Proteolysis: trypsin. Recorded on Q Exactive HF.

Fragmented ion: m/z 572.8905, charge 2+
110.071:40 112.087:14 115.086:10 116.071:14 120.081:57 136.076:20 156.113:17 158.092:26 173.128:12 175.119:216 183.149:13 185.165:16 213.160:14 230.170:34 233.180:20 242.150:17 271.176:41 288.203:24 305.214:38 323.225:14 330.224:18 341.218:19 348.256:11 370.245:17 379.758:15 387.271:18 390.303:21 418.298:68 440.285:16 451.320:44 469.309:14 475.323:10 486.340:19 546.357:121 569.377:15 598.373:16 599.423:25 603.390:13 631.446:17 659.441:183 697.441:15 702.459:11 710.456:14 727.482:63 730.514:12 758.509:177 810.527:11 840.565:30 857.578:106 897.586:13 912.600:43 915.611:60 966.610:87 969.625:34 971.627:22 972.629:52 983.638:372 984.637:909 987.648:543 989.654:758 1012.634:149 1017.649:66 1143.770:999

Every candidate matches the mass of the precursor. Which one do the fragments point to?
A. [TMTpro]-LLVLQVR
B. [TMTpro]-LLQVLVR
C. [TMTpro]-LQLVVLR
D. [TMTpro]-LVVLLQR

The answer is [TMTpro]-LQLVVLR, option C. Compare the matched b and y ions: 3 for A, 7 for B, 11 for C and 3 for D.

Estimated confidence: 0.99
Peaks accounted for: 175.12 = y1; 288.20 = y2; 387.27 = y3; 486.34 = y4; 599.42 = y5; 727.48 = y6; 418.30 = b1; 546.36 = b2; 659.44 = b3; 758.51 = b4; 857.58 = b5; 158.09 = y1-NH3; 271.18 = y2-NH3; 370.25 = y3-NH3; 469.31 = y4-NH3; 710.46 = y6-NH3; 390.30 = a1; 631.45 = a3; 730.51 = a4; 341.22 = internal QLV; 440.29 = internal QLVV; 112.09 = imm R-NH3; 305.21 = intact tag